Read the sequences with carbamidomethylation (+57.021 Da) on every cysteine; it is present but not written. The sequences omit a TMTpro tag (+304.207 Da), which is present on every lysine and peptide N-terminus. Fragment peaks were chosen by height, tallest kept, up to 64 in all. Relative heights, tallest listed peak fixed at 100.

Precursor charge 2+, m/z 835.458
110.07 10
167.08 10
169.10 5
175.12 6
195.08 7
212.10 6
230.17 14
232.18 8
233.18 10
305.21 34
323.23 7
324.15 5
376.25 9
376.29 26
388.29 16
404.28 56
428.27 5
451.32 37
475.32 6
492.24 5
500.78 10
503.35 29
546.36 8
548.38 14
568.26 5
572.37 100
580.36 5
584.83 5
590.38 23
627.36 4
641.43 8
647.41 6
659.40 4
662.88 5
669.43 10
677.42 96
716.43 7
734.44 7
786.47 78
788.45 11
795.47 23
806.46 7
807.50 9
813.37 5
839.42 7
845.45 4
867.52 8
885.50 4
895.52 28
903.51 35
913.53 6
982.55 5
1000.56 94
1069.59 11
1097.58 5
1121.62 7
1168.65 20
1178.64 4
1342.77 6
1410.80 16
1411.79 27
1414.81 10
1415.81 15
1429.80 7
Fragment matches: b_3-H3PO4 572.37, y_3 677.42, y_6 1000.56, prec-H3PO4^2 786.47, b_1 404.28, y_1 451.32, y_5 903.51, intact tag 305.21, b_2 503.35, b_6-H3PO4 895.52, a_1 376.29, y_8-H3PO4 1168.65, y_4-H2O 788.45, y_7-H3PO4 1069.59, b_4-H3PO4 669.43, y_6^2 500.78, y_4 806.46, b_8-H3PO4 1121.62, y_2 580.36, y_6-H2O 982.55, internal-PPE 324.15, y_8-H3PO4^2 584.83, y_3-H2O 659.40, y_5-H2O 885.50
Putative IDs: {"VVS[Phospho]PPEPEK": "99%"}
PTMs: phosphorylation on S3
Explained intensity: 66%
Organism: Homo sapiens
Order not shown by the fragments: none

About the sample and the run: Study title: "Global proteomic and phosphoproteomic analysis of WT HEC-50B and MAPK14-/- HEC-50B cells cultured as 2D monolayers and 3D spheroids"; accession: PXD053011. The sample analysed here came from Homo sapiens. Experimental condition: strain: HEC-50B; material: cells; time: 12 days culture; extract: phosphopeptides (Fe-NTA enrichment); mixed conditions: wild type and MAPK14 knockout, 2D monolayer and 3D spheroid; fraction: 2. Digested with trypsin. For these measurements the instrument was Orbitrap Exploris 480 and fragmentation was done by HCD.